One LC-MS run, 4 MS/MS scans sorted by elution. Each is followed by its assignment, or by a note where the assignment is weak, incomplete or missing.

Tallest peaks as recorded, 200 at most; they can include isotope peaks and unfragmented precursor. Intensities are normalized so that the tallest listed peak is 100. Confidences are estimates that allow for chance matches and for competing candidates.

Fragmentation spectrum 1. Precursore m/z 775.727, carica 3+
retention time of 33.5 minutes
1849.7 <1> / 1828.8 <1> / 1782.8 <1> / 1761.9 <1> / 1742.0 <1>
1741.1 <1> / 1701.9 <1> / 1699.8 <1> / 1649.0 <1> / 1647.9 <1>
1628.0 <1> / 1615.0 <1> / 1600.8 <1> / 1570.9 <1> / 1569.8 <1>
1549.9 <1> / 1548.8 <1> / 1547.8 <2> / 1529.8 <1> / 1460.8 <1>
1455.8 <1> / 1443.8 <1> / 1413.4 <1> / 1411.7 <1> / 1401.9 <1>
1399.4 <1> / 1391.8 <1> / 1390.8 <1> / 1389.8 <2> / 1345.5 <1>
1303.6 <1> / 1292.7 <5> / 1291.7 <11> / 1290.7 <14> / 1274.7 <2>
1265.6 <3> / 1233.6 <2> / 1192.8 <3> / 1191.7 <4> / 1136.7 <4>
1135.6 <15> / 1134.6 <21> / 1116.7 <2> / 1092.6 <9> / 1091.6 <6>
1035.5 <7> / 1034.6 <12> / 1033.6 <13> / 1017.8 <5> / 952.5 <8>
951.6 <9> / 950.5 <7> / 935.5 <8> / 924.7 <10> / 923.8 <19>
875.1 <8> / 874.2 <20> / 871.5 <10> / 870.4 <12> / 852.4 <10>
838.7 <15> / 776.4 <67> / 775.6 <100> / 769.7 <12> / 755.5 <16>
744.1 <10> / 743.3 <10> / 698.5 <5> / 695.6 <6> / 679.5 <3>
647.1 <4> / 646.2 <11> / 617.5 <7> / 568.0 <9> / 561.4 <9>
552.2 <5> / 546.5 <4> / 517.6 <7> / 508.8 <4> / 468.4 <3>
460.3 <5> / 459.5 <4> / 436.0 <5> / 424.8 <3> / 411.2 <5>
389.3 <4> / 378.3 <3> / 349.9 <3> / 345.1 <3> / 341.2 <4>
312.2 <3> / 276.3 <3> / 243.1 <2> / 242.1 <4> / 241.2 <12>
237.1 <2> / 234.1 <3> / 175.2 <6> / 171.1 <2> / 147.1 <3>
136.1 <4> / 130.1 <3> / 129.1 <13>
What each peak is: nothing assigned
Potential peptides: unknown

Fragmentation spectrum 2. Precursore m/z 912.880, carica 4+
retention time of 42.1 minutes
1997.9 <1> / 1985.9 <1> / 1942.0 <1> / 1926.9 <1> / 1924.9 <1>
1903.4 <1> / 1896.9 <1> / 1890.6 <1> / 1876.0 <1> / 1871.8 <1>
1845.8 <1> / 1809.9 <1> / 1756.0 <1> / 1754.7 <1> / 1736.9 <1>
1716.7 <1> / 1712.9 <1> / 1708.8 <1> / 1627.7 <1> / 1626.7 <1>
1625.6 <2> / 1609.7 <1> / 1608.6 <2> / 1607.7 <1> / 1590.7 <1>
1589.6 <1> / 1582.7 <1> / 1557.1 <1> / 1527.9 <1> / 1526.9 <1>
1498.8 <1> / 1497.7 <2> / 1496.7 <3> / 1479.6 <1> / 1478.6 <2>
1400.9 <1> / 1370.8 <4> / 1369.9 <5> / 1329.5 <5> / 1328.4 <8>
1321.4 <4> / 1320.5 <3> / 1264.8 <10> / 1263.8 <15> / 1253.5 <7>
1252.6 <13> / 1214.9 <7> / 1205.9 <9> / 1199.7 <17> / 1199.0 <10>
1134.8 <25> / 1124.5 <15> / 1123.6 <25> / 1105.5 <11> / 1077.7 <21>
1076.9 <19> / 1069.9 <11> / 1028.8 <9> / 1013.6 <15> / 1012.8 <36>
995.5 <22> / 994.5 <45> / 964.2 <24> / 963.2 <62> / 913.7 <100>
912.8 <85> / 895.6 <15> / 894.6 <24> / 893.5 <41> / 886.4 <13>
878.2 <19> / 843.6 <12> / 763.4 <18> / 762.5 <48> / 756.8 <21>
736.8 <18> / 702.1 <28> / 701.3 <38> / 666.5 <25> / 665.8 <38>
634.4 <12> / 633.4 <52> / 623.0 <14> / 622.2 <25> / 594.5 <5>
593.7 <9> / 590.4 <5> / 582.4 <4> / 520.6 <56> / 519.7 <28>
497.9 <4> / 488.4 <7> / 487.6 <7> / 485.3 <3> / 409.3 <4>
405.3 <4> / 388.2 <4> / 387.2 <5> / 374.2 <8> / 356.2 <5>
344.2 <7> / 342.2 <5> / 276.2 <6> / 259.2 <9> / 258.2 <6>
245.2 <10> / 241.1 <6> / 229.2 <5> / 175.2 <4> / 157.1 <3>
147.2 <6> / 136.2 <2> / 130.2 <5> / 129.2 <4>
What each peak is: y1 +K at 147.2 | y2 +E at 276.2 | y3 +E at 405.3 | y5 +NN at 633.4 | y6 +E at 762.5 | y7 +M at 893.5 | y8 +T at 994.5 | y8²⁺ at 497.9 | y9 +E at 1123.6 | y10 +E at 1252.6 | y12 +DE at 1496.7 | y13 +E at 1625.6 | b10²⁺ at 582.4 | b15²⁺ at 878.2 | b17²⁺ +GI at 963.2 | b18²⁺ +V at 1012.8 | b19²⁺ +E at 1076.9 | b20²⁺ +D at 1134.8 | b20³⁺ at 756.8 | b21²⁺ +E at 1199.0 | b22²⁺ +E at 1263.8 | b23²⁺ +E at 1328.4 | y1-H2O at 129.2 | y1-NH3 at 130.2 | y2-H2O at 258.2 | y2-NH3 at 259.2 | y3-H2O at 387.2 | y9-H2O at 1105.5 | y12-H2O at 1478.6 | y13-NH3 at 1608.6 | b22-H3PO4²⁺ at 1214.9 | imm(Y) at 136.2 | y5+i at 634.4 | y6+i at 763.4 | y7+i at 894.6 | y8+i at 995.5 | y9+i at 1124.5 | y10+i at 1253.5 | y12-H2O+i at 1479.6 | y12+i at 1497.7 | y13-NH3+i at 1609.7 | y13+i at 1626.7
Potential peptides: {"SGSS[+79.9663]PKWTHDKYQGDGIVEDEEETMENNEEK": "55%", "S[+79.9663]GSSPKWTHDKYQGDGIVEDEEETMENNEEK": "10%", "SGS[+79.9663]SPKWTHDKYQGDGIVEDEEETMENNEEK": "10%", "SGSSPKWTHDKY[+79.9663]QGDGIVEDEEETMENNEEK": "5%", "other": "20%"}

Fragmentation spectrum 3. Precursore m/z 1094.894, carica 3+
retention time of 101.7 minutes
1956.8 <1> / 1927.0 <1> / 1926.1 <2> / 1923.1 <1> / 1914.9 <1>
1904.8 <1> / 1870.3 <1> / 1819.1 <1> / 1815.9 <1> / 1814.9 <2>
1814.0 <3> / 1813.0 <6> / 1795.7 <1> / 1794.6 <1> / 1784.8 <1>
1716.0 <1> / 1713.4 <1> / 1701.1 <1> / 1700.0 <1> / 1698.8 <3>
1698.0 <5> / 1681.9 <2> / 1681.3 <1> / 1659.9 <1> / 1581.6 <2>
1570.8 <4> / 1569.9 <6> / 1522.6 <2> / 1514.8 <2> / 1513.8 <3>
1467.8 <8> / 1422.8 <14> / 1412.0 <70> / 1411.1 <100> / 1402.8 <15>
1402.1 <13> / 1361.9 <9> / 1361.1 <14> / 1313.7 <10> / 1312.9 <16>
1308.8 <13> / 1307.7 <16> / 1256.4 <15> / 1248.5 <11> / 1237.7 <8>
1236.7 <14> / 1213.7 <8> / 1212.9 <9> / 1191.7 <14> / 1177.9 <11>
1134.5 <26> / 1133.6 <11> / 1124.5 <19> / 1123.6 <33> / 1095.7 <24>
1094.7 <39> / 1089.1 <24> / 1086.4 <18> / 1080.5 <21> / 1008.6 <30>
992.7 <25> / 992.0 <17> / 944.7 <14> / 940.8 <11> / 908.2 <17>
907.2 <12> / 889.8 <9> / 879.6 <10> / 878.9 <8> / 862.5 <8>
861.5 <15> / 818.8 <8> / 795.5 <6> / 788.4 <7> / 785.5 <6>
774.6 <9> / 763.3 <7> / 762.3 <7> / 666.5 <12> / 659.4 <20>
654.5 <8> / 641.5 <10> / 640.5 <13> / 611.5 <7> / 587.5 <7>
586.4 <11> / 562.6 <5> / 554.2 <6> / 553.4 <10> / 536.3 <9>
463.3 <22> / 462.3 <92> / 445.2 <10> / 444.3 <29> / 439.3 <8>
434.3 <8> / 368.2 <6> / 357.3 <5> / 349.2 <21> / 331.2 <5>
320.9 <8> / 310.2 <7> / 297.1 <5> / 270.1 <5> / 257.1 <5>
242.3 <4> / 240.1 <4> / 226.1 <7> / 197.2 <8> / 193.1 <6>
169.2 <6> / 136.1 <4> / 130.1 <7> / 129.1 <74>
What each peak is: y5 at 659.4 | y6 +D at 774.6 | y7 +S at 861.5 | y8 +F at 1008.6 | y9 +D at 1123.6 | y10 +I at 1236.7 | y11 +A at 1307.7 | y11²⁺ at 654.5 | y12 +D at 1422.8 | y13 +F at 1569.9 | y13²⁺ at 785.5 | y14 +Q at 1698.0 | y15 +D at 1813.0 | y15²⁺ at 907.2 | y20²⁺ at 1134.5 | y21²⁺ +N at 1191.7 | y22²⁺ +E at 1256.4 | y23²⁺ +I at 1312.9 | y25²⁺ +PV at 1411.1 | b3 +GYK at 349.2 | b4 +I at 462.3 | b20²⁺ at 1080.5 | y1-H2O at 129.1 | b3-H2O at 331.2 | b4-H2O at 444.3 | b6-H2O at 640.5 | a2 at 193.1 | a4 at 434.3 | imm(Y) at 136.1 | b4-H2O+i at 445.2 | b4+i at 463.3 | y7+i at 862.5 | y9+i at 1124.5 | y10+i at 1237.7 | y11+i at 1308.8 | y13+i at 1570.8 | y14+i at 1698.8 | y15+i at 1814.0
Potential peptides: {"GYKIPVIENLGATLDQFDAIDFSDNEIRK picked at isotope +1": "60%", "GYKIPVIEN[+0.9840]LGATLDQFDAIDFSDNEIRK": "25%", "other": "15%"}

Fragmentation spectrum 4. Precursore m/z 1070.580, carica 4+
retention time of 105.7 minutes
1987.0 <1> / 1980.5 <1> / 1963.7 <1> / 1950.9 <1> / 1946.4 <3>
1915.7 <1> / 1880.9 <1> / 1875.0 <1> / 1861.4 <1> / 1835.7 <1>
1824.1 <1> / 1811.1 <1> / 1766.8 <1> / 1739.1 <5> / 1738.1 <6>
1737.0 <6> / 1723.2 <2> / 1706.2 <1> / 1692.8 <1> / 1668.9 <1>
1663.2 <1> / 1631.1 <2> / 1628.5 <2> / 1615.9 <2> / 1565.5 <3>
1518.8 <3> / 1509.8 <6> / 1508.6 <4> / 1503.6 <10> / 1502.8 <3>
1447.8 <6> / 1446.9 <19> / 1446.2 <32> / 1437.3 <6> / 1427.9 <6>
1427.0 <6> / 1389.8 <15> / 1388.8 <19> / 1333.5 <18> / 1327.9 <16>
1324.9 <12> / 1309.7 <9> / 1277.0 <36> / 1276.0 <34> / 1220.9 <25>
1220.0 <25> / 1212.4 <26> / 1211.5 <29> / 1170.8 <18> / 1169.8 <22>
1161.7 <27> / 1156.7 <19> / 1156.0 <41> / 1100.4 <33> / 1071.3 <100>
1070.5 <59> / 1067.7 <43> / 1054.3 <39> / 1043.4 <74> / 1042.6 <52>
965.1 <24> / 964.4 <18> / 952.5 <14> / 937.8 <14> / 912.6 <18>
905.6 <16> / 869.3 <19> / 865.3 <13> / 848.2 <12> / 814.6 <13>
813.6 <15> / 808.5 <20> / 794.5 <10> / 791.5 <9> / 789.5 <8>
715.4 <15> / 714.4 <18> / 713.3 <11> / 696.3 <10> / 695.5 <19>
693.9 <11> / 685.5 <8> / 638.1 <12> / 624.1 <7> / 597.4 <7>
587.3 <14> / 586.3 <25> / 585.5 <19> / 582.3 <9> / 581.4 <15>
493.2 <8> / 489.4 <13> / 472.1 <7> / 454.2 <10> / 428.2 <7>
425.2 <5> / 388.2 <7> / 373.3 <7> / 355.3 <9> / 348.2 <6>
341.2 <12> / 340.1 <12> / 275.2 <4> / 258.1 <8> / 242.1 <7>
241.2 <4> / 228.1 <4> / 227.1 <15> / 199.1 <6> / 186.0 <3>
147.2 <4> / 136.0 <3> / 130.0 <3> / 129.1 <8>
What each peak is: y1 +K at 147.2 | y2 +Q at 275.2 | y3 +I at 388.2 | y4 +T at 489.4 | y10 at 1169.8 | y10²⁺ at 585.5 | y15 at 1737.0 | y15²⁺ at 869.3 | y16²⁺ +H at 937.8 | y17 +L at 1987.0 | y20²⁺ +LLP at 1156.0 | y21²⁺ +Q at 1220.0 | y22²⁺ +L at 1276.0 | y25²⁺ +PEL at 1446.2 | y25³⁺ at 964.4 | y26²⁺ +N[+0.9840] at 1503.6 | y29²⁺ +AAI at 1631.1 | b2 +GK at 186.0 | b4 +EI at 428.2 | b11 at 1161.7 | b11²⁺ at 581.4 | b12²⁺ +I at 638.1 | b13²⁺ +N[+0.9840] at 695.5 | b15 +PE at 1615.9 | b15²⁺ at 808.5 | b35²⁺ at 1946.4 | y1-H2O at 129.1 | y2-NH3 at 258.1 | y21³⁺ or y7-H2O at 813.6 | y10+i at 1170.8
Potential peptides: {"GKEIDFDDVAAIN[+0.9840]PELLQLLPLHPKDNLPLQENVTIQK": "75%", "GKEIDFDDVAAINPELLQ[+0.9840]LLPLHPKDNLPLQENVTIQK": "5%", "other": "20%"}

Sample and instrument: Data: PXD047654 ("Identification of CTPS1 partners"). Sample from Homo sapiens. GFP-Trap agarose pull-down from NP-40 lysates, on-bead trypsin/LysC digestion, C18 StageTip desalting; nanoLC C18 (50 cm) 100 min gradient, Orbitrap Fusion, HCD with ion trap MS2, Sequest HT search. Conditions of this sample: strain: HEK293T; material: cells; extract: GFP-Trap immunoprecipitate, on-bead tryptic digest. Digest: trypsin. The spectra come from Orbitrap Fusion, and fragmentation was by HCD. The fragment scans are low resolution (about ±0.5 m/z).